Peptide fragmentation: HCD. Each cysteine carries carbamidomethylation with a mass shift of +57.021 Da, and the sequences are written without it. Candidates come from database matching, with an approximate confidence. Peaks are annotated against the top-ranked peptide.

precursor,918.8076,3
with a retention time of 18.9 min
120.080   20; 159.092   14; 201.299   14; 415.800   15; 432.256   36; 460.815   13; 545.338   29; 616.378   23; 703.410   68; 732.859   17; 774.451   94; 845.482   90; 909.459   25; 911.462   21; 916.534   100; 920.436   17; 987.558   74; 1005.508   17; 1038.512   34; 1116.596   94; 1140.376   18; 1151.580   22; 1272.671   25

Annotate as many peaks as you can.
- 916.534: y10
- 774.451: y8
- 1116.596: y12
- 845.482: y9
- 987.558: y11
- 703.410: y7
- 432.256: y4
- 1038.512: b9
- 545.338: y5
- 1272.671: y14
- 909.459: b8
- 616.378: y6
- 1151.580: b10
- 732.859: b13-H2O^2

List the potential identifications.
AMQHQTVLELTETGVEAAAASAISVAR - 99%